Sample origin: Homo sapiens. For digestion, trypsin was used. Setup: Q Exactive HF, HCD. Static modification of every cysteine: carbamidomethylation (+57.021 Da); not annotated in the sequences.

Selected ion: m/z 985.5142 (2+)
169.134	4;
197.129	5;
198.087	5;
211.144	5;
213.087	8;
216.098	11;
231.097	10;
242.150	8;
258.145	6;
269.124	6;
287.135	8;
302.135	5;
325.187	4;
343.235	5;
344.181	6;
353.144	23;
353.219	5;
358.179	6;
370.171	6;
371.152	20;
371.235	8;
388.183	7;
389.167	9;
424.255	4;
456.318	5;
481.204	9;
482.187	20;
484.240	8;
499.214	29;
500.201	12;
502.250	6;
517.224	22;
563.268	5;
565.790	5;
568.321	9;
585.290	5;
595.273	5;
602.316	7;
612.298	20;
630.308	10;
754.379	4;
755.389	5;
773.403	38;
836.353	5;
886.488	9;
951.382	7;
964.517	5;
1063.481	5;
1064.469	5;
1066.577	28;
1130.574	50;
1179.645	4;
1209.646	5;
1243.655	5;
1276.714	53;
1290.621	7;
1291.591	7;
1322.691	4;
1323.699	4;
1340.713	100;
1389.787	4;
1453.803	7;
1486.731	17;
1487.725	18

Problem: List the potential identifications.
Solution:
- QSATEIPLPM(ox)LPLADTEK, 99%

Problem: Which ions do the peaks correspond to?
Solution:
- b2-H2O+, 198.087
- int IP, 211.144
- int TE-H2O, 213.087
- b2+, 216.098
- int TE, 231.097
- y2-H2O+, 258.145
- b3-H2O+, 269.124
- b3+, 287.135
- int ATE, 302.135
- int TEI, 344.181
- int LPM(ox), 358.179
- b4-H2O+, 370.171
- b4-NH3+, 371.152
- b4+, 388.183
- int SATE, 389.167
- b5-H2O+, 499.214
- b5-NH3+, 500.201
- b5+, 517.224
- y5+, 563.268
- y10++, 565.790
- a6+, 602.316
- b6-H2O+, 612.298
- b6+, 630.308
- y7-H2O+, 755.389
- y7+, 773.403
- y8+, 886.488
- y10-CH4SO+, 1066.577
- y10+, 1130.574
- y11+, 1243.655
- y12-CH4SO+, 1276.714
- y12-H2O+, 1322.691
- y12-H2O+ 13C, 1323.699
- y12+, 1340.713
- y13+, 1453.803

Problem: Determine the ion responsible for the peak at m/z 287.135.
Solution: m/z: 287.135 | Ion: b3+ | Description: the first 3 residues (QSA), charge 1+

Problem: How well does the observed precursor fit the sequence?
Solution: Error in ppm: +3.1 (calculated m/z 985.5112).